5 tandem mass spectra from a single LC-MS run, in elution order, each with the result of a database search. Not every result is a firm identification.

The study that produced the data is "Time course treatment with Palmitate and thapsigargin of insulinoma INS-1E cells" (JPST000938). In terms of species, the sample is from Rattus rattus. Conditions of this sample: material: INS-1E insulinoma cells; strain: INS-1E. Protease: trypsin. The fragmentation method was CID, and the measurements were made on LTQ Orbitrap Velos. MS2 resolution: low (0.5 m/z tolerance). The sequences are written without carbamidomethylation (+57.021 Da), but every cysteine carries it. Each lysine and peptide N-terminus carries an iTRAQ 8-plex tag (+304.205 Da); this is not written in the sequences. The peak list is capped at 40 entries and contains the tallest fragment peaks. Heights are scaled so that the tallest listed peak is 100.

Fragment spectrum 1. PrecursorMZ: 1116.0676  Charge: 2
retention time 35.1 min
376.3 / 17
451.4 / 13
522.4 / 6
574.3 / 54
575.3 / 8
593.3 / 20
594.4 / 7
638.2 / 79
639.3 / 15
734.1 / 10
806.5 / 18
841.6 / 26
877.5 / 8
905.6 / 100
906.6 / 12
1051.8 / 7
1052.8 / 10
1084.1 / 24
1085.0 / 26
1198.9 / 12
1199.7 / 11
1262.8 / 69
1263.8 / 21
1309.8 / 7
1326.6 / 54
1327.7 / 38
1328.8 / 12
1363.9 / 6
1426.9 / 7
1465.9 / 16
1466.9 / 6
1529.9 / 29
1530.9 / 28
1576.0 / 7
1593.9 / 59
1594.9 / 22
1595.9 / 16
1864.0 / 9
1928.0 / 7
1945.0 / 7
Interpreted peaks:
451.4: y1
522.4: y2
593.3: y3
1326.6: y9
1593.9: y12
376.3: b1
638.2: b3
806.5: b5
905.6: b6
1309.8: y9-NH3
1576.0: y12-H2O
877.5: a6
594.4: y3 13C
639.3: b3 13C
906.6: b6 13C
1327.7: y9 13C
1594.9: y12 13C
Match: AM(ox)DPAVPNMM(diox)IDAAK
Reliability: tentative
Alternative assignments: AM(ox)DPAVPNM(diox)MIDAAK (tentative)
The doubt is over which residue is modified.

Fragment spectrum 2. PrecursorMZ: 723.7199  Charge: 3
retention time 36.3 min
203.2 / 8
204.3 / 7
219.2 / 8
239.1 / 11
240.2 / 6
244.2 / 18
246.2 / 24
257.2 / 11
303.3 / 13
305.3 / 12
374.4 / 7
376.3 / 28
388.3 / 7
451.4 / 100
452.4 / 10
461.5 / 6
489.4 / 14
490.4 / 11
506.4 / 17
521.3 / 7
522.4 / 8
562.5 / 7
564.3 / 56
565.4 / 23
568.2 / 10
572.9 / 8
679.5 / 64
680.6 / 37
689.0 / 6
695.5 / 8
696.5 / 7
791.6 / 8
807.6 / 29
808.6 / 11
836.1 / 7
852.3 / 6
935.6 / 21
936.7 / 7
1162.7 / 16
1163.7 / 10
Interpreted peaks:
807.6: y7
935.6: b5
564.3: a2
808.6: y7 13C
936.7: b5 13C
Match: TWTLELSPELVSMTTR selected as M+1
Reliability: tentative
Alternative assignments: M(ox)VWDQINHCTLK (doubtful)
The evidence is split between these peptides.

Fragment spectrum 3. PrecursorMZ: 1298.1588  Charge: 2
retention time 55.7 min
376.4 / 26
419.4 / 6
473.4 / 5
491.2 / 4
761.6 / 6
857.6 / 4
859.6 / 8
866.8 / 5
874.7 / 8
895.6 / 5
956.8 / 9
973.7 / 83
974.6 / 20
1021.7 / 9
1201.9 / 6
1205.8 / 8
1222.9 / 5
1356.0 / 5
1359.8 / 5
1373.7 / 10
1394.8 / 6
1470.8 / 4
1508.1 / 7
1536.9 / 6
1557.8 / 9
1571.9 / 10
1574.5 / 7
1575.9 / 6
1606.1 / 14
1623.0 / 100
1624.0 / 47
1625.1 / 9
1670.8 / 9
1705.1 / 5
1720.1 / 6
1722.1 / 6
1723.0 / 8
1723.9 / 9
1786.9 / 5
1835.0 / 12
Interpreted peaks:
473.4: y4
973.7: y9
1201.9: y11
1373.7: y13
1722.1: y16
1835.0: y17
376.4: b1
761.6: b5
874.7: b6
1021.7: b7
1222.9: b9
1394.8: b11
1508.1: b12
1623.0: b13
1720.1: b14
859.6: y8-NH3
1470.8: y14-NH3
1557.8: y15-NH3
857.6: b6-NH3
1205.8: b9-NH3
1606.1: b13-NH3
419.4: a2
974.6: y9 13C
1624.0: b13 13C
Match: AASNIIFSNGDLDPW(diox)AGGGIQR
Reliability: leaning

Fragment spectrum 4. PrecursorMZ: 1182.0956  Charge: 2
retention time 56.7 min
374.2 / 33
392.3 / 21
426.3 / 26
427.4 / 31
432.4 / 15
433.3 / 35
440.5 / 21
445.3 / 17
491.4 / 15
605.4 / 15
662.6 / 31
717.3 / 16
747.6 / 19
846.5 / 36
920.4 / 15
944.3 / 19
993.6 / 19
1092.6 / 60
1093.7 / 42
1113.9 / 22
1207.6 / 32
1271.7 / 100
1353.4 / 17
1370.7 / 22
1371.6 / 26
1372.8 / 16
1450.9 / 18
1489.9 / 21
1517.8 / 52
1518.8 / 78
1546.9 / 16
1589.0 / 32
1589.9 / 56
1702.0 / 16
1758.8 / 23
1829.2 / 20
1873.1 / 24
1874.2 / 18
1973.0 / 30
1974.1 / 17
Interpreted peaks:
1092.6: y8
1207.6: y9
1370.7: y10
1517.8: y11
1589.0: y12
1702.0: y13
1758.8: y14
1873.1: y15
392.3: b1
491.4: b2
605.4: b3
662.6: b4
846.5: b6
993.6: b7
1271.7: b9
1489.9: b10
747.6: a5
1093.7: y8 13C
1874.2: y15 13C
Match: SVNGLAFYDW(diox)ENTELIR
Reliability: fairly confident
Precursor error: +0.8 ppm; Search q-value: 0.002; From protein: Coatomer subunit beta' (Copb2, O35142)

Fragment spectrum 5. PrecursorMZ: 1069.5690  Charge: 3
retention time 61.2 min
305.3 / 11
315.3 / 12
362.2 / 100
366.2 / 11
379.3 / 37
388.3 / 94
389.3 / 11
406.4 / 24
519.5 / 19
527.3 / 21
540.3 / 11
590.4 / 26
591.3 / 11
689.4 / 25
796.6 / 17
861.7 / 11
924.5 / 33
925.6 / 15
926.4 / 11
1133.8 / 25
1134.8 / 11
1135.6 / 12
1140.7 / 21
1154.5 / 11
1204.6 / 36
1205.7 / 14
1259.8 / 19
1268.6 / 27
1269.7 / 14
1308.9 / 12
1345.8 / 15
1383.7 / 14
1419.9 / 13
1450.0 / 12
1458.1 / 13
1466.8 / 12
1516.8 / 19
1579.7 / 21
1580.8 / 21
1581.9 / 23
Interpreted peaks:
924.5: y8
1140.7: y10
1268.6: y12
1383.7: y13
406.4: b1
519.5: b2
590.4: b3
689.4: b4
1516.8: b23++
591.3: b3 13C
925.6: y8 13C
1269.7: y12 13C
Match: TLAVITKLDLM(ox)DAGTDAM(diox)DVLMGR
Reliability: doubtful
Alternative assignments: TLAVITKLDLM(ox)DAGTDAMDVLM(diox)GR (doubtful)
The doubt is over which residue is modified.